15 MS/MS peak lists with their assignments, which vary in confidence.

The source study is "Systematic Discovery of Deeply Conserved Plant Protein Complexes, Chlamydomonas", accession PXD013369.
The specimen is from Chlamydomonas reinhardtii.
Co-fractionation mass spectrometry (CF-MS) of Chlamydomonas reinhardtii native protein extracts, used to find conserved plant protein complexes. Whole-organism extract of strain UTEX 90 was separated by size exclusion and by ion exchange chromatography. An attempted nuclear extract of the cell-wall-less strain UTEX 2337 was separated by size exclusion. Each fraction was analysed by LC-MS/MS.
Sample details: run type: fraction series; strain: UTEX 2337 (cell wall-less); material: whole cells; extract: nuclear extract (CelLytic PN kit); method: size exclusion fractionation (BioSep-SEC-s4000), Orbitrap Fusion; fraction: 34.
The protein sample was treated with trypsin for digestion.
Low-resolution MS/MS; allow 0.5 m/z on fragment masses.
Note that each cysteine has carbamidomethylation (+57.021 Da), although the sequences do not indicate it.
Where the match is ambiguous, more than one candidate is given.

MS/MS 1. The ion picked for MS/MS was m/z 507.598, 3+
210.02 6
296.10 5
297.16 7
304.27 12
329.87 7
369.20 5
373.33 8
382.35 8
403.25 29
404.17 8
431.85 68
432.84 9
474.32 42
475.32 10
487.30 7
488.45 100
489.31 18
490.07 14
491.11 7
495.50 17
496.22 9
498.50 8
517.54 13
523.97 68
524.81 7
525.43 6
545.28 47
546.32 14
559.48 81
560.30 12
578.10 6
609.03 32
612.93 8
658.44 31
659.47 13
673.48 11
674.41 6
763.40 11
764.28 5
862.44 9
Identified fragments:
304.27  y2 +ER
403.25  y3 +V
474.32  y4 +A
545.28  y5 +A
658.44  y6 +L
329.87  y6^2+
487.30  y9^2+ +SEV
763.40  b8
382.35  b8^2+
862.44  b9 +V
431.85  b9^2+
488.45  b10^2+ +L
523.97  b11^2+ +A
559.48  b12^2+ +A
609.03  b13^2+ +V
673.48  b14^2+ +E
373.33  b8-H2O^2+
404.17  y3 M+1
475.32  y4 M+1
546.32  y5 M+1
659.47  y6 M+1
764.28  b8 M+1
Candidates:
  HGAPPSSEVLAAVER isolated at M+1 [0.99]
Cleavages seen: 8 of 14
Protein: Uncharacterized protein (CHLRE_07g357700v5, A0A2K3DLS7)

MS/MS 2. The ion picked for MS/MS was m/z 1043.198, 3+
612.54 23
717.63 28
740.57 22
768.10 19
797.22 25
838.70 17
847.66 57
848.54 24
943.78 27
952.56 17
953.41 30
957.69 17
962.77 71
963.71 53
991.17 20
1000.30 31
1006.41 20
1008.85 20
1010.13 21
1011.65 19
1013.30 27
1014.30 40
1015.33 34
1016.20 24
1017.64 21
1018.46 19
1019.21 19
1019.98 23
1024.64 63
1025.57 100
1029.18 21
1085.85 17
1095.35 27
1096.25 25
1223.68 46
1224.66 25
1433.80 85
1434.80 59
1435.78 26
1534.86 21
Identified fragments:
1223.68  y11
612.54  y11^2+
1433.80  y13 +PL
717.63  y13^2+
1534.86  y14 +T
768.10  y14^2+
1019.21  y27^3+
1017.64  b9
740.57  b13^2+
797.22  b14^2+ +L
847.66  b15^2+ +T
952.56  b17^2+ +PL
1095.35  b20^2+ +PGM
838.70  b15-H2O^2+
943.78  b17-H2O^2+
1224.66  y11 M+1
1434.80  y13 M+1
Candidates:
  AFRPDGIIFFSDILTPLPGMGIEFDMVK isolated at M+1 [0.90]
Cleavages seen: 7 of 27
Protein: Uroporphyrinogen decarboxylase (CHLRE_02g073700v5, A8I9S9)

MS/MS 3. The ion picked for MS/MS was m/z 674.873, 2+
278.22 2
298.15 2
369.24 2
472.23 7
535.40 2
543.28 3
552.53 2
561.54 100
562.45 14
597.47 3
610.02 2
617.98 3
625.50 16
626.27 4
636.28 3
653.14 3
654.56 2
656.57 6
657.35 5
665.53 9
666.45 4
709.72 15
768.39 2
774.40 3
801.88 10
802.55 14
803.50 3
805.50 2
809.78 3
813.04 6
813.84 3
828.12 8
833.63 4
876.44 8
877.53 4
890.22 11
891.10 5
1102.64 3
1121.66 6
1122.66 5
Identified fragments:
472.23  y4
543.28  y5 +A
656.57  y6 +L
1121.66  y10
561.54  y10^2+
617.98  y11^2+ +L
805.50  b7
876.44  b8 +A
1102.64  b10 +PE
665.53  precursor-H2O^2+
877.53  b8 M+1
1122.66  y10 M+1
Candidates:
  LLPACHLAPEVK isolated at M+1 [0.99]
Cleavages seen: 6 of 11
Protein: EGF-like domain-containing protein (CHLRE_04g211900v5, A0A2K3DU03)

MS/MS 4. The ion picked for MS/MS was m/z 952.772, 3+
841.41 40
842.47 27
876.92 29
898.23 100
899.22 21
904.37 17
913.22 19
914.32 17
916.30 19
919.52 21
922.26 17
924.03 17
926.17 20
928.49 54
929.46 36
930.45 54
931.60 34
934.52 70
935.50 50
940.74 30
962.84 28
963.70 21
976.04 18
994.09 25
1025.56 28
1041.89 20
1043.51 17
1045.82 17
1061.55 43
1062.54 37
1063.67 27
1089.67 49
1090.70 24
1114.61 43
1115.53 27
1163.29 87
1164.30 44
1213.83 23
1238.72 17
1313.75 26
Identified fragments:
841.41  y7
928.49  y8 +S
1114.61  y9 +W
898.23  y17^2+
1041.89  y20^2+ +GVM
1163.29  y23^2+ +GGE
930.45  b9
1061.55  b10 +M
1043.51  b10-H2O
842.47  y7 M+1
929.46  y8 M+1
931.60  b9 M+1
1115.53  y9 M+1
Candidates:
  GFYYGGEGVMPLGGGAEVWSGFQQSFK isolated at M+1 [0.90]
Cleavages seen: 7 of 26

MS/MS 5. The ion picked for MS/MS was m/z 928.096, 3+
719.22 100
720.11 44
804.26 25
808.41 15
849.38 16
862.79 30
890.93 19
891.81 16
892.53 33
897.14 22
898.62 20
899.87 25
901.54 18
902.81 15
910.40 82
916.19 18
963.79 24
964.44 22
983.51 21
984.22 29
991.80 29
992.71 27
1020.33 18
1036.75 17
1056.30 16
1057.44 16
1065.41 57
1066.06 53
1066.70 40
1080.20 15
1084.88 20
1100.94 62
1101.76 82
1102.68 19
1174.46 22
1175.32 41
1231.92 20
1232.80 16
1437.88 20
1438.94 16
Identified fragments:
719.22  y13^2+
1100.94  y20^2+
1174.46  y21^2+ +F
983.51  b9
991.80  y18^2+ or b19-H2O^2+
1065.41  y19^2+ or b20^2+
Candidates:
  CGTNFAFQGNMDPGVLFGSKDFIEK isolated at M+3 [0.40]
  CGTNFAFQGN[Deamidated]MDPGVLFGSKDFIEK isolated at M+2 [0.20]
  CGTNFAFQ[Deamidated]GNMDPGVLFGSKDFIEK isolated at M+2 [0.05]
  something else [0.35]
The extra dalton could be deamidation or an isotope peak.

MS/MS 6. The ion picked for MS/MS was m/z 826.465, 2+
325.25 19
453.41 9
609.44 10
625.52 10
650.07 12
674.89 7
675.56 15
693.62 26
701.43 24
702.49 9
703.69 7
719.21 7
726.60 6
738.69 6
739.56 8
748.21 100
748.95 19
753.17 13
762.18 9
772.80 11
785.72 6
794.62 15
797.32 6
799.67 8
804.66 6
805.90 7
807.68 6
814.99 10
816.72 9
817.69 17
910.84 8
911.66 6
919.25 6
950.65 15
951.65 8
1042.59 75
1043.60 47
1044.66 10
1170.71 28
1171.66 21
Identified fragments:
701.43  y7
1042.59  y10 +PED
1170.71  y11 +K
650.07  y12^2+ +K
748.21  y14^2+ +PV
609.44  b6
950.65  b9 +PED
753.17  b15^2+
325.25  a4
453.41  a5
702.49  y7 M+1
951.65  b9 M+1
1043.60  y10 M+1
1171.66  y11 M+1
Candidates:
  GVPVKKPEDAGQAQVK isolated at M+1 [0.90]
Cleavages seen: 6 of 15
Protein: K Homology domain-containing protein (CHLRE_16g672750v5, A8J3F8)

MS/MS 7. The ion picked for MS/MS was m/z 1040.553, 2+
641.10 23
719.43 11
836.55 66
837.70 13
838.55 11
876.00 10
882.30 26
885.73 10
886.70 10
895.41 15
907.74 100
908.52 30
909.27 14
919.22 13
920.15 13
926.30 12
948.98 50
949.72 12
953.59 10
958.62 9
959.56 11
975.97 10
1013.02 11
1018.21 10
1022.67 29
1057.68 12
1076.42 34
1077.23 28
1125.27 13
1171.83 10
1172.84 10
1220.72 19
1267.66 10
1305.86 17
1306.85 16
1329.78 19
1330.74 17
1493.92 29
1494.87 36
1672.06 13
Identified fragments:
1057.68  y10
1493.92  y14
975.97  y19^2+
909.27  b10
1022.67  b11 +L
Candidates:
  AGTSPATPLLLHTGSANETLK isolated at M+1 [0.85]
  something else [0.15]
Cleavages seen: 4 of 20
Protein: Pherophorin domain-containing protein (CHLRE_06g263700v5, A0A2K3DMU5)

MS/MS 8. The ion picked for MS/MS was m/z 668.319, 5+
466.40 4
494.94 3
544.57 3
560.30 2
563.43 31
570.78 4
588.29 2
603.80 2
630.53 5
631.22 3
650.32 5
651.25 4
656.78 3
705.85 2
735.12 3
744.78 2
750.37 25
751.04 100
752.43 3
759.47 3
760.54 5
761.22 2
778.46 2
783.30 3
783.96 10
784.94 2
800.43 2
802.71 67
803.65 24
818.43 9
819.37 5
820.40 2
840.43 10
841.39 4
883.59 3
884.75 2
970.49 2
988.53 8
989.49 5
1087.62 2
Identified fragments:
750.37  y18^3+
802.71  y20^3+ +GV
560.30  b5
818.43  b7 +EE
988.53  b9 +LG
800.43  b7-H2O
819.37  b7 M+1
989.49  b9 M+1
Candidates:
  IDSIMEELGVPVQVFACTMDDHYRKPER isolated at M+2 [0.60]
  something else [0.40]

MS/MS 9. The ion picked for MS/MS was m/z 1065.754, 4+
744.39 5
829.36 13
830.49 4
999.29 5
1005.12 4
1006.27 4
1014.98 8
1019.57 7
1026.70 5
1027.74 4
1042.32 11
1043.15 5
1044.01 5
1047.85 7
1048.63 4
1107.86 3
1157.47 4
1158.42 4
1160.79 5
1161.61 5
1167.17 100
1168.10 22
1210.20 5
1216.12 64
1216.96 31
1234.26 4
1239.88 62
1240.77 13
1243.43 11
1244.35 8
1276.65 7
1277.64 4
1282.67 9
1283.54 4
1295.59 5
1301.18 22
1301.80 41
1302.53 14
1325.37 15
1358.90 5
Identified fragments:
1042.32  y19^2+
1167.17  y30^3+
1216.12  y31^3+ +F
1239.88  y32^3+ +A
1282.67  y33^3+ +Q
744.39  b8-NH3
Candidates:
  ANTAGQAFPQCVFDHWDVMPMNPLDKGTQAN[Deamidated]TLVTNIR isolated at M+1 [0.10]
  ANTAGQAFPQCVFDHWDVMPMNPLDKGTQANTLVTN[Deamidated]IR isolated at M+1 [0.10]
  ANTAGQAFPQCVFDHWDVMPMN[Deamidated]PLDKGTQANTLVTNIR isolated at M+1 [0.10]
  ANTAGQAFPQCVFDHWDVMPMNPLDKGTQANTLVTNIR isolated at M+2 [0.05]
  something else [0.65]
The extra dalton could be deamidation or an isotope peak.

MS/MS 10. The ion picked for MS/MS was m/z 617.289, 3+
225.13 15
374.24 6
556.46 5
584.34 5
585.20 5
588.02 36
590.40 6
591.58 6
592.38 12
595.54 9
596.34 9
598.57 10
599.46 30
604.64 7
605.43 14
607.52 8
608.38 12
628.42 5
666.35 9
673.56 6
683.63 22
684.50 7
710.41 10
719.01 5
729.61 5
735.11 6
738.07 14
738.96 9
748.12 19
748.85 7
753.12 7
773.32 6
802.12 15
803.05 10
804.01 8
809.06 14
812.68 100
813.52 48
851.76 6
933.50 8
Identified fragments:
374.24  y4
666.35  y6 +YE
683.63  y11^2+
748.12  y12^2+ +E
812.68  y13^2+ +E
588.02  y14^3+ +H
225.13  b2 +SH
596.34  b5 +EEL
673.56  b10^2+
738.07  b11^2+ +E
773.32  b12^2+ +A
802.12  b13^2+ +G
Candidates:
  SHEELRWEDYEAGVK isolated at M+2 [0.99]
Cleavages seen: 10 of 14
Protein: Peptidase S59 domain-containing protein (CHLRE_02g086887v5, A0A2K3E0Z7)

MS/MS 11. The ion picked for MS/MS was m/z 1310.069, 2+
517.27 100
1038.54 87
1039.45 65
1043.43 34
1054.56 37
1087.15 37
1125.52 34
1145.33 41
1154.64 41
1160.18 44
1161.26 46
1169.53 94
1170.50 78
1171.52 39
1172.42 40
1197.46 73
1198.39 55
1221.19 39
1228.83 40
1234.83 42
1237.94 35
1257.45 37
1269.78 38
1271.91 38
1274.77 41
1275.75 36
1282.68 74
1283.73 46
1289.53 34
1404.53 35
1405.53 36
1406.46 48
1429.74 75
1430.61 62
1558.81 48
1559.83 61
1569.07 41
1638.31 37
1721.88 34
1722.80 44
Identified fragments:
517.27  y4
1038.54  y8
1169.53  y9 +M
1282.68  y10 +L
1429.74  y11 +F
1558.81  y12 +E
1721.88  y13 +Y
1145.33  y18^2+
1043.43  b10-H2O
1039.45  y8 M+1
1170.50  y9 M+1
1283.73  y10 M+1
1430.61  y11 M+1
1722.80  y13 M+1
Candidates:
  GATTSSYTEYEFLMDENYPLCK [0.90]
Cleavages seen: 8 of 21
Protein: Uncharacterized protein (CHLRE_08g368850v5, A8J460)

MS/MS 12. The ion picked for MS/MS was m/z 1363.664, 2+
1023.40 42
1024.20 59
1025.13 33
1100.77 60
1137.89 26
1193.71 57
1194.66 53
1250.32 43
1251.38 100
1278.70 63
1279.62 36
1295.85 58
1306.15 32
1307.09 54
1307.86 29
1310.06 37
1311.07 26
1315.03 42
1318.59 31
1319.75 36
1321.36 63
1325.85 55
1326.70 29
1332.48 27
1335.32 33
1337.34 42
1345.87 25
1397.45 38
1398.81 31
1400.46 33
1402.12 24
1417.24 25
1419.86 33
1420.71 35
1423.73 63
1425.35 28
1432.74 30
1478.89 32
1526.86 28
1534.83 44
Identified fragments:
1332.48  b13
Candidates:
  EAEEARLTGNSSSGGGSGGAVHSALRLR [0.30]
  GLELIPSENFVSASVM[Oxidation]EAVGSVMTNK isolated at M+1 [0.10]
  something else [0.60]

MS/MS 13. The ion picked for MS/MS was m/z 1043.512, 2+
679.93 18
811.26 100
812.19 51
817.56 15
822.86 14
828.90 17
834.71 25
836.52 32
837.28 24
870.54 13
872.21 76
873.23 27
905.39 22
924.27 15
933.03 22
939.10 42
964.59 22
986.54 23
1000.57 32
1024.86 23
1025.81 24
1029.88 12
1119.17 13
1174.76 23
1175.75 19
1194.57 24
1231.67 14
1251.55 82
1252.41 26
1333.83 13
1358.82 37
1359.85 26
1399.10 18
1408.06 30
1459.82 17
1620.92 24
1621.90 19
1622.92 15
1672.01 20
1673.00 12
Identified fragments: none
Candidates: no peptide assigned

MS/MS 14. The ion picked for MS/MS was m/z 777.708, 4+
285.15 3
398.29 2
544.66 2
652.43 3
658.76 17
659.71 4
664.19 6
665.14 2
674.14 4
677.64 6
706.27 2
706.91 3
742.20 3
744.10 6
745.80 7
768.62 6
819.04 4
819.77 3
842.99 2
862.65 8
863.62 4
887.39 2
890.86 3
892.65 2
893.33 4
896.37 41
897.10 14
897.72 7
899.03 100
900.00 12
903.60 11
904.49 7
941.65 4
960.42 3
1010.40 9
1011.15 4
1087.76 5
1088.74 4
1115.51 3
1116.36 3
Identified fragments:
398.29  y4
862.65  y9
1087.76  y11 +PK
896.37  y19^2+
960.42  y20^2+ +K
1115.51  y24^2+
899.03  y29^3+
285.15  b4
652.43  b8
658.76  b15^2+
890.86  b20^2+
1010.40  b23^2+ +PAA
903.60  b30^3+
863.62  y9 M+1
1088.74  y11 M+1
Candidates:
  AAAAKPAAPKPAAAKPAAPQPAAPKPAAPKPGPK isolated at M+2 [0.80]
  AAAAKPAAPKPAAAKPAAPQ[Deamidated]PAAPKPAAPKPGPK isolated at M+1 [0.10]
The extra dalton could be deamidation or an isotope peak.
Protein: Uncharacterized protein (CHLRE_06g285401v5, A0A2K3DPX1)

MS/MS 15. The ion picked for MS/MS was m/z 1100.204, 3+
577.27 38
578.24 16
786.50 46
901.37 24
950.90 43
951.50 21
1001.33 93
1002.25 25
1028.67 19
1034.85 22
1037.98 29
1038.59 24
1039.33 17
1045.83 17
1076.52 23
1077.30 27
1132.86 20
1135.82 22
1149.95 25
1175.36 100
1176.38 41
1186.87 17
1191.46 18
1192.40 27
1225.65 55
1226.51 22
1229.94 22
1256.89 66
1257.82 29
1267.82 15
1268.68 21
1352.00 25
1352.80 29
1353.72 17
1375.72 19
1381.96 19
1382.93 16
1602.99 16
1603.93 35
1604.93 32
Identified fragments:
786.50  y8
1028.67  y10 +LE
1034.85  y19^2+
1191.46  y22^2+ +TLV
1381.96  y25^2+ +DEH
1135.82  b20^2+
1192.40  b21^2+ +L
1256.89  b22^2+ +E
950.90  b26^3+
Candidates:
  YMGAIDEHTLVVTTVHDCQVLEPGAIDVSK isolated at M+1 [0.60]
  something else [0.40]